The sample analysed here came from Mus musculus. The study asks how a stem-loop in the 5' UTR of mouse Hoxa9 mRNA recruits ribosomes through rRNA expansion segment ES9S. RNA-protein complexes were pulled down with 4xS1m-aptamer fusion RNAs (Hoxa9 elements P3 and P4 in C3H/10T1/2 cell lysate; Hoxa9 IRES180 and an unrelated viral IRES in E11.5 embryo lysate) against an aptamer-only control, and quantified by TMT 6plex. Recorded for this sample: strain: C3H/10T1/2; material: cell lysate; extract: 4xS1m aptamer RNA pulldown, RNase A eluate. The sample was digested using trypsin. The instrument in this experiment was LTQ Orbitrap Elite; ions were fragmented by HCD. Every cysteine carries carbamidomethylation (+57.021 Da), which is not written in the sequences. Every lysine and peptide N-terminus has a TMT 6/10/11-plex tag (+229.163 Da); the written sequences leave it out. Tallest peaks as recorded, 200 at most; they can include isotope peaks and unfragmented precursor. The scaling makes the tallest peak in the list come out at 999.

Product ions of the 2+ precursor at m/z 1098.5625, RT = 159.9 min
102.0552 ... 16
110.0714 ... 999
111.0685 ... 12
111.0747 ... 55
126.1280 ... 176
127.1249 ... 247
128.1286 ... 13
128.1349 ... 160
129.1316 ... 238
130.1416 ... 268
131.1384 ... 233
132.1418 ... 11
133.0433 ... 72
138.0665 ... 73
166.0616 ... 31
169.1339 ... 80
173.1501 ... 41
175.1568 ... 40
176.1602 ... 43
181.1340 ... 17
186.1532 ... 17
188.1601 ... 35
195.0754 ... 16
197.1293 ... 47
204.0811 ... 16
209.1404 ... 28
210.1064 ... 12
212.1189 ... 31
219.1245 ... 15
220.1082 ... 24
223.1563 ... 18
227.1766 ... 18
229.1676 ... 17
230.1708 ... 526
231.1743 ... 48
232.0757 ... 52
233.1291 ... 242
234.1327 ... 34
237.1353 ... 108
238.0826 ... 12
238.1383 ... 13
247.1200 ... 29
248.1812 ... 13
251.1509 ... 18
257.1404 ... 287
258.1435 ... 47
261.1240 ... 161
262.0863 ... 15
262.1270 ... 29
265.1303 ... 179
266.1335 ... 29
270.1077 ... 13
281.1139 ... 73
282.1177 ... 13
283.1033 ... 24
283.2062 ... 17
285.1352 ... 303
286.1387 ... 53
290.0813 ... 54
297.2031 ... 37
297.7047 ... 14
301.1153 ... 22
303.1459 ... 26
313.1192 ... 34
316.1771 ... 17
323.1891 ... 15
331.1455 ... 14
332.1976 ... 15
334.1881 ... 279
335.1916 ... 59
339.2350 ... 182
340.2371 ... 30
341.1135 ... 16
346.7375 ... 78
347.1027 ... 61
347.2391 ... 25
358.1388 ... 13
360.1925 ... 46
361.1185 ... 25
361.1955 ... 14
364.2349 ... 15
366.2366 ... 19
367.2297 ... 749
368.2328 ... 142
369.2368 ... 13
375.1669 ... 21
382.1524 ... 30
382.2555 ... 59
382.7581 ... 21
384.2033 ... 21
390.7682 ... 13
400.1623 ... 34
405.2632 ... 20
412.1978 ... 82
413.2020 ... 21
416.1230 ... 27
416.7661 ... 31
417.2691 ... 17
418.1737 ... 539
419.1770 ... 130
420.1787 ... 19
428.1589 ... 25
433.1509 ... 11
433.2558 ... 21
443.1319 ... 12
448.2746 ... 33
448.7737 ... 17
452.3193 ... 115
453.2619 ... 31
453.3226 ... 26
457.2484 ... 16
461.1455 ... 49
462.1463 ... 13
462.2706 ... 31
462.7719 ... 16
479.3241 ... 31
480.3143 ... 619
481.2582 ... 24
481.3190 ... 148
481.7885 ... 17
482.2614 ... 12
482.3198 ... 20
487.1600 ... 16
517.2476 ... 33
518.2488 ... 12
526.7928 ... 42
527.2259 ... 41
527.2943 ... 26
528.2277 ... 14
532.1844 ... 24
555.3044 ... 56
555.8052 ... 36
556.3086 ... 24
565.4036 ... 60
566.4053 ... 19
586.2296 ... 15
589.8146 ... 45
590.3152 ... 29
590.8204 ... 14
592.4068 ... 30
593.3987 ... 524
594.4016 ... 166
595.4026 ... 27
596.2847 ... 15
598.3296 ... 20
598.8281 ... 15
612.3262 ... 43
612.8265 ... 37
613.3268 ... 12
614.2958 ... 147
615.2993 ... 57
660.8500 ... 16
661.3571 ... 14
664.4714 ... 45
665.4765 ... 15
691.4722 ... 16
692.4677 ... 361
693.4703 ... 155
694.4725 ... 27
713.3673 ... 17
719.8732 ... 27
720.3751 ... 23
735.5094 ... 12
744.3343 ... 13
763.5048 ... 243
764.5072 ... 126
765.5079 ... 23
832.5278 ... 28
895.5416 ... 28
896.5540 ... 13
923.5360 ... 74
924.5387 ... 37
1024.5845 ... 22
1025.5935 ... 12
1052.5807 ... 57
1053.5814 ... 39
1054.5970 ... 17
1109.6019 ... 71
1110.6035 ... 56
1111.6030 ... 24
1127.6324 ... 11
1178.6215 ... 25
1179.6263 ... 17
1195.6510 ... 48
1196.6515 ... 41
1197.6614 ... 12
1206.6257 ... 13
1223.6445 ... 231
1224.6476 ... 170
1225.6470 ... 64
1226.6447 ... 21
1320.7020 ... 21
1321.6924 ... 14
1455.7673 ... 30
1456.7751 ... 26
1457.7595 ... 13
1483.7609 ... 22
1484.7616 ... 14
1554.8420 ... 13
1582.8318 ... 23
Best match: HIIVACEGNPYVPVHFD
Probability: 0.99
Formula: C98[13C]4H151N24[15N]O27S
Calculated mass: 2195.1037 Da
Matched intensity: 84%
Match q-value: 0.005
Peak assignments:
y2	281.1139
y3	418.1737
y4	517.2476
y5	614.2958
y6	713.3673
b1	367.2297
b2	480.3143
b3	593.3987
b4	692.4677
b5	763.5048
b6	923.5360
b7	1052.5807
b8	1109.6019
b8^2	555.3044
b9	1223.6445
b9^2	612.3262
b10	1320.7020
b10^2	660.8500
b11	1483.7609
b12	1582.8318
y3-H2O	400.1623
y5-H2O	596.2847
b9-NH3	1206.6257
a1	339.2350
a2	452.3193
a3	565.4036
a4	664.4714
a5	735.5094
a6	895.5416
a7	1024.5845
a9	1195.6510
a11	1455.7673
a12	1554.8420
internal VP-CO	169.1339
internal VP	197.1293
internal AC-CO	204.0811
internal VH-CO	209.1404
internal II	227.1766
internal AC	232.0757
internal PY-CO	233.1291
internal VH	237.1353
internal HF-CO	257.1404
internal PY	261.1240
internal CE-CO	262.0863
internal EGN-H2O	283.1033
internal HF	285.1352
internal CE	290.0813
internal EGN	301.1153
internal VAC	331.1455
internal PVH	334.1881
internal CEG	347.1027
internal PYV	360.1925
internal ACE	361.1185
internal NPY	375.1669
internal VHF	384.2033
internal VPVH	433.2558
internal PYVP	457.2484
internal CEGN	461.1455
internal PVHF	481.2582
imm(E)	102.0552
imm(H)	110.0714
imm(C(cam))	133.0433
cleaved tag	230.1708
reporter ion	126.1280
reporter ion	127.1249
reporter ion	128.1286
reporter ion	128.1349
reporter ion	129.1316
reporter ion	130.1416
reporter ion	131.1384
imm(H) iso1	111.0747
reporter ion iso1	132.1418
cleaved tag iso1	231.1743
internal PY-CO iso1	234.1327
internal VH iso1	238.1383
internal HF-CO iso1	258.1435
internal PY iso1	262.1270
y2 iso1	282.1177
internal HF iso1	286.1387
internal PVH iso1	335.1916
a1 iso1	340.2371
internal PYV iso1	361.1955
b1 iso1	368.2328
b1 iso2	369.2368
y3 iso1	419.1770
y3 iso2	420.1787
a2 iso1	453.3226
internal CEGN iso1	462.1463
b2 iso1	481.3190
internal PVHF iso1	482.2614
b2 iso2	482.3198
y4 iso1	518.2488
b8^2 iso1	555.8052
b8^2 iso2	556.3086
a3 iso1	566.4053
b3 iso1	594.4016
b3 iso2	595.4026
b9^2 iso1	612.8265
b9^2 iso2	613.3268
y5 iso1	615.2993
b10^2 iso1	661.3571
a4 iso1	665.4765
b4 iso1	693.4703
b4 iso2	694.4725
b5 iso1	764.5072
b5 iso2	765.5079
b6 iso1	924.5387
a7 iso1	1025.5935
b7 iso1	1053.5814
b8 iso1	1110.6035
b8 iso2	1111.6030
a9 iso1	1196.6515
a9 iso2	1197.6614
b9 iso1	1224.6476
b9 iso2	1225.6470
b9 iso3	1226.6447
a11 iso1	1456.7751
b11 iso1	1484.7616